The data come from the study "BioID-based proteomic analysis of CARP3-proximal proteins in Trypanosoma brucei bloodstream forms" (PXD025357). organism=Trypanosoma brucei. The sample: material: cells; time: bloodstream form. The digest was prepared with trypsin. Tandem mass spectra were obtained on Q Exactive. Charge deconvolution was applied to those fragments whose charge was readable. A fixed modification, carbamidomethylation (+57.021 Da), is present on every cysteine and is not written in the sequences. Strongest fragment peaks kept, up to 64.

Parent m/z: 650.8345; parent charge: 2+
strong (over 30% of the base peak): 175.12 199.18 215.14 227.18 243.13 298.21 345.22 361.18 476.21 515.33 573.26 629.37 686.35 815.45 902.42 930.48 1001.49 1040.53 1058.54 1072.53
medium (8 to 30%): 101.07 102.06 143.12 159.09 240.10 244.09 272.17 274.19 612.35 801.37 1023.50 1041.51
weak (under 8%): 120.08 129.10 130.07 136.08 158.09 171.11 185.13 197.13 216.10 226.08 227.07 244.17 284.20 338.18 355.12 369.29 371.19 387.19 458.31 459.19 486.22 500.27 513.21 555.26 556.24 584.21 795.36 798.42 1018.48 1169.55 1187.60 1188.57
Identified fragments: 175.12 y1 | 274.19 y2 | 345.22 y3 | 458.31 y4 | 515.33 y5 | 629.37 y6 | 815.45 y7 | 930.48 y8 | 1058.54 y9 | 243.13 b2 | 371.19 b3 | 486.22 b4 | 158.09 y1-NH3 | 612.35 y6-NH3 | 798.42 y7-NH3 | 1040.53 y9-H2O | 1041.51 y9-NH3 | 215.14 a2 | 143.12 internal GL-CO | 171.11 internal GL | 185.13 internal LA | 216.10 internal QD-CO | 244.09 internal QD | 284.20 internal LAV | 101.07 imm. Q | 102.06 imm. E | 159.09 imm. W
Potential peptides: {"LEQDWNGLAVR": 0.99}
PTMs: none
Elemental formula: C57H89N17O18
Mass error: -2.1 ppm
Bond coverage: 9 of 10
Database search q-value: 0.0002
Organism: Trypanosoma brucei